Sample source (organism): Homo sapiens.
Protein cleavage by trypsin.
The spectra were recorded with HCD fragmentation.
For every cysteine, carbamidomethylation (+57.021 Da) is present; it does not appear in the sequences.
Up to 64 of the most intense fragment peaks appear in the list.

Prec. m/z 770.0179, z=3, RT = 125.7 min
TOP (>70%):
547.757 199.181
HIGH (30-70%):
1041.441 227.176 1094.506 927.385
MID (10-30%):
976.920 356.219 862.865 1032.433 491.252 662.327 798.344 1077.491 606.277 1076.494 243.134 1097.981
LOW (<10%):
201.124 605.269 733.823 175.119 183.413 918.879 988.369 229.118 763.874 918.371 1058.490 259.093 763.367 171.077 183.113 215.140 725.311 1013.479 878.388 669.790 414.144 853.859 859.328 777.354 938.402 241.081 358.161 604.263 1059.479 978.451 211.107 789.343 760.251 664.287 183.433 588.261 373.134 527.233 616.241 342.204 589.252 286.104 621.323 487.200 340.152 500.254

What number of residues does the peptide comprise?
Length: 18 residues.

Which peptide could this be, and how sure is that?
IIEVEEEQEDPYLN(deam)DRCR [very high, 99%]

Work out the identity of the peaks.
- 175.119: y1
- 199.181: a2
- 201.124: int. EV-CO
- 211.107: int. EV-H2O
- 215.140: int. IE-CO
- 227.176: b2
- 229.118: int. EV
- 241.081: int. EE-H2O
- 243.134: int. IE
- 259.093: int. EE
- 340.152: int. EVE-H2O
- 342.204: int. IEV
- 356.219: b3
- 358.161: int. EVE
- 373.134: int. QED
- 487.200: int. EVEE
- 491.252: y3
- 547.757: y8²⁺
- 589.252: y4-NH3
- 604.263: int. PYLN(deam)D
- 605.269: y9²⁺
- 606.277: y4
- 669.790: y10²⁺
- 725.311: y11-NH3²⁺
- 733.823: y11²⁺
- 789.343: y12-H2O²⁺
- 798.344: y12²⁺
- 853.859: y13-H2O²⁺
- 862.865: y13²⁺
- 918.879: y14-NH3²⁺
- 927.385: y14²⁺
- 976.920: y15²⁺
- 978.451: b16-H2O²⁺
- 1032.433: y16-H2O²⁺
- 1041.441: y16²⁺
- 1076.494: y8-H2O
- 1077.491: y8-H2O M+1
- 1094.506: y8
- 1097.981: y17²⁺